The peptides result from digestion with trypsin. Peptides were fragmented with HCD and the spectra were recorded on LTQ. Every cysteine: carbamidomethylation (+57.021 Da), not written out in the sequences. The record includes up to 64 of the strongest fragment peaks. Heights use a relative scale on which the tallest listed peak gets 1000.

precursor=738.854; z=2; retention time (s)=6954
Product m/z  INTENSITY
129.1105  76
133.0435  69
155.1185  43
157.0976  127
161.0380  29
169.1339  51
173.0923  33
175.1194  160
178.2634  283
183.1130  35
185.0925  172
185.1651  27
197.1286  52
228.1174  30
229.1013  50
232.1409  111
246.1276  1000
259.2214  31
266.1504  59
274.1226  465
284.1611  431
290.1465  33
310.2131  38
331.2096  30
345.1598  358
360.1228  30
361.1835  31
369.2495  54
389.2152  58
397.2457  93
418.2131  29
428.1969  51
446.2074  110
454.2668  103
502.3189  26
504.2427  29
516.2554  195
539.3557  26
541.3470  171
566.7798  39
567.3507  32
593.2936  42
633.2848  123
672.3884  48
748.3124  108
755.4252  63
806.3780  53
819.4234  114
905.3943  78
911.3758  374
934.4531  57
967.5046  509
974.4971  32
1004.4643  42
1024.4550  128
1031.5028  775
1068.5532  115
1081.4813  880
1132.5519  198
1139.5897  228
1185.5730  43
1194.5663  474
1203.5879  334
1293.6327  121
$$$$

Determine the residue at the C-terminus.
R, that is, arginine.

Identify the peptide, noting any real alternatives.
CIATPDM[+15.9949]MPLVGR
Confidence in the match: 95%

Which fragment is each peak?
133.0435 a1; 157.0976 int VG; 173.0923 int AT; 175.1194 y1; 229.1013 int MP; 232.1409 y2; 246.1276 a2; 274.1226 b2; 310.2131 int PLV; 331.2096 y3; 345.1598 b3; 360.1228 int PDM[+15.9949]; 418.2131 a4; 428.1969 b4-H2O; 446.2074 b4; 516.2554 y9^2; 541.3470 y5; 566.7798 y10^2; 593.2936 y11-H2O^2; 672.3884 y6; 755.4252 y7-CH4SO; 819.4234 y7; 934.4531 y8; 967.5046 y9-CH4SO; 1031.5028 y9; 1068.5532 y10-CH4SO; 1132.5519 y10; 1139.5897 y11-CH4SO; 1185.5730 y11-H2O; 1203.5879 y11
Probable co-eluting peptide: SPVLGIYDEDVDR (2+, m/z 739.36): 185.0925 b2; 284.1611 b3; 290.1465 y2; 389.2152 y3; 397.2457 b4; 454.2668 b5; 504.2427 y4; 567.3507 b6; 633.2848 y5; 748.3124 y6; 911.3758 y7; 1024.4550 y8; 1081.4813 y9; 1194.5663 y10; 1293.6327 y11